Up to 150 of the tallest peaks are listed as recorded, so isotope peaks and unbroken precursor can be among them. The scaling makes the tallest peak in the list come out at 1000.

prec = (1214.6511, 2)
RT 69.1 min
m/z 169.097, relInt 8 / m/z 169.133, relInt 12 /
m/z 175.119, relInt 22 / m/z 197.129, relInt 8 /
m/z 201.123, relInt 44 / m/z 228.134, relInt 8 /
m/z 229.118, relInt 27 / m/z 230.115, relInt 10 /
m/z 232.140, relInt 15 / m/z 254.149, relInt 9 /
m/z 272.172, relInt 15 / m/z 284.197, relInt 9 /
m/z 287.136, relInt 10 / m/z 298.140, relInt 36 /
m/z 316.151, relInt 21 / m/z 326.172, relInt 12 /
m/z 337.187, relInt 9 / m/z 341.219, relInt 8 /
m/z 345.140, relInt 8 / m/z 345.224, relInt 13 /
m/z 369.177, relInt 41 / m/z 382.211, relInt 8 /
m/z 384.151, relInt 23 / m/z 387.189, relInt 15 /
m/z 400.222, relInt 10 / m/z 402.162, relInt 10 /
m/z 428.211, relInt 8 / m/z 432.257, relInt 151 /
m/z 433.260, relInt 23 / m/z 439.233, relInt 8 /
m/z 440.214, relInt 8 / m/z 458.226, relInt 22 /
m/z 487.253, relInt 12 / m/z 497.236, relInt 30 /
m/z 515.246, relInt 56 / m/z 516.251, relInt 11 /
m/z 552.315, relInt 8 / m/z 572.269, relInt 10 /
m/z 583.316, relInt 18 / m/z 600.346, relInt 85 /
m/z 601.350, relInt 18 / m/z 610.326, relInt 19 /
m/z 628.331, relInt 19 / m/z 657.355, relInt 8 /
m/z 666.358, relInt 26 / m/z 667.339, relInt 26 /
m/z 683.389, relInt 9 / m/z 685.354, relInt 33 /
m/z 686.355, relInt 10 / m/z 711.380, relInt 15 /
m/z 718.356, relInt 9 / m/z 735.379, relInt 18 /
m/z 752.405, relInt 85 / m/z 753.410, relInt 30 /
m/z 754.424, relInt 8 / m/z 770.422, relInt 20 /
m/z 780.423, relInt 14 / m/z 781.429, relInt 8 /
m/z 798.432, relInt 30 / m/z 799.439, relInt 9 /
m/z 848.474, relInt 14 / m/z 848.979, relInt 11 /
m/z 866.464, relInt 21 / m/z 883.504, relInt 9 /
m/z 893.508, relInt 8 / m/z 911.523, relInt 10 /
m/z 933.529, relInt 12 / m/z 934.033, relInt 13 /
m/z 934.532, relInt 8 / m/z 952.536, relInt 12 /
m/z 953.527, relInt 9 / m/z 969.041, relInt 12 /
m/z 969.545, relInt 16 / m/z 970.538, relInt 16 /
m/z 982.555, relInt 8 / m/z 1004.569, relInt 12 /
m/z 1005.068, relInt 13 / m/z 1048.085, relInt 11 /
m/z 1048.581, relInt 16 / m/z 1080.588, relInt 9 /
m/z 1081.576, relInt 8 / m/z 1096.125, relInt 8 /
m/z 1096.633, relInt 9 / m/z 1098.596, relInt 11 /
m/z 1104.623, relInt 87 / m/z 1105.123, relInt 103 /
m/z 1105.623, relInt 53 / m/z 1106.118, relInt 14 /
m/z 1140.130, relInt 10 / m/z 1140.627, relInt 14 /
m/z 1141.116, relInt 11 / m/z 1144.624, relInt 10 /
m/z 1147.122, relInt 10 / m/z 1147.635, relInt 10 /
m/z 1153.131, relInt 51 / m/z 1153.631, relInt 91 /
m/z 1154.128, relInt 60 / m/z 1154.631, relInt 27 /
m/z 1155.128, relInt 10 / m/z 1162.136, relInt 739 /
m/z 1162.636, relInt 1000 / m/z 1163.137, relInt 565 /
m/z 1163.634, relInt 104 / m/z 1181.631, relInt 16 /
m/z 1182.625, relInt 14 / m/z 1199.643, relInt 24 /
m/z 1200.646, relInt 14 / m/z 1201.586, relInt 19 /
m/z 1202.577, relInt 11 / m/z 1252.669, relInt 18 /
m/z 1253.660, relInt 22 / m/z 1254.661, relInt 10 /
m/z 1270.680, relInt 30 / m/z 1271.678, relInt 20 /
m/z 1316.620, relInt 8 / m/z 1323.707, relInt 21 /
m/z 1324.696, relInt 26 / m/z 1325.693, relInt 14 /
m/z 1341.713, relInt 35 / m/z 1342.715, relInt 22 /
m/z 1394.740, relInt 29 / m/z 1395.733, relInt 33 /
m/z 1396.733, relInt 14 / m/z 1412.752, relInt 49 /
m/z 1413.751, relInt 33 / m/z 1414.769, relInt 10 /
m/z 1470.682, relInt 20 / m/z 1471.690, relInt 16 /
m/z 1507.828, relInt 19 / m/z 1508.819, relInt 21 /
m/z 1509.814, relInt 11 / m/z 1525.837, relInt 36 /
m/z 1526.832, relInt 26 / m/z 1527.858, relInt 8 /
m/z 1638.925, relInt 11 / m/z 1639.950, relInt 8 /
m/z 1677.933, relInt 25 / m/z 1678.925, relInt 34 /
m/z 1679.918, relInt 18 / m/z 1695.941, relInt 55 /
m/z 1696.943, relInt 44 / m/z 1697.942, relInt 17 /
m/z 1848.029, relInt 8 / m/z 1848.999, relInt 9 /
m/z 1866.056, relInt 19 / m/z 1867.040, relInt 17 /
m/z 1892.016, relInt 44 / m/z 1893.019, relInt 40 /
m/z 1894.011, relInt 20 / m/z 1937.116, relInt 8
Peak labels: none made
Rank 1: no reliable match

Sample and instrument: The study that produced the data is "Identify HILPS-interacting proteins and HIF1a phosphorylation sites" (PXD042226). The sample was prepared from Homo sapiens. Sample conditions: material: in vitro kinase reaction (recombinant GST-HIF1a); treatment: kinase: PLK1 T210D (active). Proteins were subjected to digestion with trypsin. Instrument and fragmentation method: Q Exactive, HCD.